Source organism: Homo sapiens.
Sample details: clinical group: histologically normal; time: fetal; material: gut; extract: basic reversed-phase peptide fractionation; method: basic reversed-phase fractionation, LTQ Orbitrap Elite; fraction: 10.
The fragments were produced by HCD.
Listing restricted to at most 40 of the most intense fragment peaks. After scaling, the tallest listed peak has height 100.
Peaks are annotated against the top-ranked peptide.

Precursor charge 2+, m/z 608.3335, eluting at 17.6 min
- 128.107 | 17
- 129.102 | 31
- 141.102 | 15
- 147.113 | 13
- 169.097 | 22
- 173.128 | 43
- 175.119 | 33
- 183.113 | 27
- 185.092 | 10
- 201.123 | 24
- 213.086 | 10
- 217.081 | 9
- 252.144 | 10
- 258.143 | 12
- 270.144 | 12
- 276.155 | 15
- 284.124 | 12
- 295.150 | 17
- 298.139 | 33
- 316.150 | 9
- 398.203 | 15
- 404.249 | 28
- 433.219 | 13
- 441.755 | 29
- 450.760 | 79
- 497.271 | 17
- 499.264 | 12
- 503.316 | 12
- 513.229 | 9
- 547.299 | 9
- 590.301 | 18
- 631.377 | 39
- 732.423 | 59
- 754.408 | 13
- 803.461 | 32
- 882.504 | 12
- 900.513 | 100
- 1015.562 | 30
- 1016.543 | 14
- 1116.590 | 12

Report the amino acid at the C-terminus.
Lysine [K].

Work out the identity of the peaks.
129.102	y1-H2O
141.102	int(PA-CO)
147.113	y1
169.097	int(PA)
173.128	a2
183.113	b2-H2O
185.092	int(DP-CO)
201.123	b2
213.086	int(DP)
217.081	int(TD)
258.143	y2-H2O
270.144	int(PAT)
276.155	y2
284.124	int(DPA)
298.139	b3-H2O
316.150	b3
398.203	int(PATGA)
404.249	y3
441.755	y9-H2O²⁺
450.760	y9²⁺
497.271	int(PATGAV)
499.264	y10-H2O²⁺
503.316	y4
631.377	y6
732.423	y7
803.461	y8
882.504	y9-H2O
900.513	y9
1116.590	y11

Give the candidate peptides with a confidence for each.
VTDPATGAVKEK
ID confidence: confident
Lower-ranked matches: none